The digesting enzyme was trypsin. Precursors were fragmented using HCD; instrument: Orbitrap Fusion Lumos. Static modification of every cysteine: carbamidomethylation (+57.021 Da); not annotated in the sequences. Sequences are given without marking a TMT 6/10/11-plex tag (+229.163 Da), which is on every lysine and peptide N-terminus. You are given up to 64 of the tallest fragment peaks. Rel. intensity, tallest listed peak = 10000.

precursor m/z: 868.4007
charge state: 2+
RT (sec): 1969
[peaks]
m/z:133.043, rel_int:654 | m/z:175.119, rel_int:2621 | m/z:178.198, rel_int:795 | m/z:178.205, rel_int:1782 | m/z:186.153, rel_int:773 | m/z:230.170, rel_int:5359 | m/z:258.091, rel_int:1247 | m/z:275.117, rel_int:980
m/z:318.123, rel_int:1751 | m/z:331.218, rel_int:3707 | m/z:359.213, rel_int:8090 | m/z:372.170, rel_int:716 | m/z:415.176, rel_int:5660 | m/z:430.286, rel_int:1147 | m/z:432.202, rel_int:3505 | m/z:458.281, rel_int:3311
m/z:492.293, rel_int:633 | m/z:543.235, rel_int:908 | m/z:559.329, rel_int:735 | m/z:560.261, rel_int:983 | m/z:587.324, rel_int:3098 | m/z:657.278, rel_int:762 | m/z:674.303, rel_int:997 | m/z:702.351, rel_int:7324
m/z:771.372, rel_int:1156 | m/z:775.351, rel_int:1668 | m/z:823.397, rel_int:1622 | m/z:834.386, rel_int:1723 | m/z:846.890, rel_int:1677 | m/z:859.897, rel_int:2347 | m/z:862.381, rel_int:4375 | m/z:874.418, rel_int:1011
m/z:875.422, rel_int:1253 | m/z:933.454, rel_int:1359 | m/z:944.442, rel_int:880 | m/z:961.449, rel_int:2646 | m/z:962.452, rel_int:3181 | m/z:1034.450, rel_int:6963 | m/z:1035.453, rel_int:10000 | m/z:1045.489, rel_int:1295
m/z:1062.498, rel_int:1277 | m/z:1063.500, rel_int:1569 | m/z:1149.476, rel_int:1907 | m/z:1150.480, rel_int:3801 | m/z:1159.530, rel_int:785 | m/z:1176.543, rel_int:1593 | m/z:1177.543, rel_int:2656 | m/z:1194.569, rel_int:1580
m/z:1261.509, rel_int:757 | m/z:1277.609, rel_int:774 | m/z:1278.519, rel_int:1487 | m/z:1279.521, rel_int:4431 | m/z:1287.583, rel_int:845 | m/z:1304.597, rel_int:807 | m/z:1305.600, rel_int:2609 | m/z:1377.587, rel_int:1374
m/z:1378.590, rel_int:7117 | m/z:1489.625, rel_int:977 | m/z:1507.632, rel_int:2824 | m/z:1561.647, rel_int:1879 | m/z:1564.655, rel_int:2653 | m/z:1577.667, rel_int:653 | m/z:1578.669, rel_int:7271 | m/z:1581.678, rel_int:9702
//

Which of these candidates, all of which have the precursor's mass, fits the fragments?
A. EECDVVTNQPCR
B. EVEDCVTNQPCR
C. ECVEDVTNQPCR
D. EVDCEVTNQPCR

The peptide is EVEDCVTNQPCR (B).

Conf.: confident, 99%
Assignments:
| m/z | ion |
|---|---|
| 133.04 | C(cam) immonium |
| 175.12 | y1 |
| 230.17 | cleaved tag |
| 258.09 | PC internal |
| 318.12 | y2-17 |
| 331.22 | a1 |
| 359.21 | b1 |
| 415.18 | y3-17 |
| 430.29 | a2 |
| 432.20 | y3 |
| 458.28 | b2 |
| 543.24 | y4-17 |
| 559.33 | a3 |
| 560.26 | y4 |
| 587.32 | b3 |
| 657.28 | y5-17 |
| 674.30 | y5 |
| 702.35 | b4 |
| 775.35 | y6 |
| 834.39 | a5 |
| 862.38 | b5 |
| 874.42 | y7 |
| 933.45 | a6 |
| 961.45 | b6 |
| 962.45 | b6 M+1 |
| 1034.45 | y8 |
| 1062.50 | b7 |
| 1063.50 | b7 M+1 |
| 1149.48 | y9 |
| 1176.54 | b8 |
| 1278.52 | y10 |
| 1287.58 | b9-17 |
| 1304.60 | b9 |
| 1377.59 | y11 |